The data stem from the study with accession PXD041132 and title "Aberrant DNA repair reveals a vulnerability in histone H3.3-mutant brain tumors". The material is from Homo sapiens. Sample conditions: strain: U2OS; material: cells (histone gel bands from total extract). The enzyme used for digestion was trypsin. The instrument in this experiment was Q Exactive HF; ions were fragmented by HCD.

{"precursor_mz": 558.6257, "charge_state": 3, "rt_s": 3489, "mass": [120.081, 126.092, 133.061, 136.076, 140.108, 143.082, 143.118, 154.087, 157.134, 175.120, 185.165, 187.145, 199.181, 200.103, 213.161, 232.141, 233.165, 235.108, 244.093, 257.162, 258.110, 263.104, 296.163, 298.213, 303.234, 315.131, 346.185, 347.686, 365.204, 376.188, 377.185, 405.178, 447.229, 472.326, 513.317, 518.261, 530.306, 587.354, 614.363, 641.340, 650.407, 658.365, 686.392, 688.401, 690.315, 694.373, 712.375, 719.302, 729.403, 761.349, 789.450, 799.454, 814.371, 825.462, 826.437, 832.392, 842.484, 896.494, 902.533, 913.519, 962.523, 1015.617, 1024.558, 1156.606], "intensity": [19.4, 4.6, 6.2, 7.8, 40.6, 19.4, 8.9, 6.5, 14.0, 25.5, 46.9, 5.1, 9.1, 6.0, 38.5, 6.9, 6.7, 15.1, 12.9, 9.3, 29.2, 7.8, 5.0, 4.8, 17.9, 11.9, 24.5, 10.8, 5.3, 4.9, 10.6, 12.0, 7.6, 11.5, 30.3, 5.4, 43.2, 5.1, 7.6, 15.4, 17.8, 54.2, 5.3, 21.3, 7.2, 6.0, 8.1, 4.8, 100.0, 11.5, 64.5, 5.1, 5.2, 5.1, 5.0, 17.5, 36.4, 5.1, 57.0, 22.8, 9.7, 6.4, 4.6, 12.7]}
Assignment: AADFIDQALAQK(prop)NGR
Chance of being right: 90%
Runners-up: nothing close
PTMs: propionylation on K12 | Calculated mass: 1672.8533 Da | Precursor error: +1.2 ppm | Cleavages seen: 12 of 14 | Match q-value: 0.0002 | Source protein: Dual specificity protein phosphatase 3 (DUSP3, P51452) | Residues: 105-119 | Neutral mass: 1672.855 Da | Residues whose order the peaks leave open: D6-Q7
Annotation:
m/z 729.40: y6
m/z 658.37: y5
m/z 530.31: y4
m/z 842.48: y7
m/z 258.11: b3
m/z 175.12: y1
m/z 346.19: y3
m/z 913.52: y8
m/z 143.08: b2
m/z 120.08: imm F
m/z 832.39: b8
m/z 641.34: y5-NH3
m/z 235.11: int(DF-CO)
m/z 244.09: int(DQ)
m/z 1156.61: y10
m/z 405.18: b4
m/z 315.13: int(DQA)
m/z 761.35: b7
m/z 377.19: a4
m/z 712.38: y6-NH3
m/z 263.10: int(DF)
m/z 447.23: int(ADFI)
m/z 232.14: y2
m/z 200.10: int(QA)
m/z 518.26: b5
m/z 365.20: y6 2+
m/z 814.37: b8-H2O
m/z 896.49: y8-NH3
m/z 825.46: y7-NH3
m/z 376.19: int(DFI)
m/z 1024.56: y9-NH3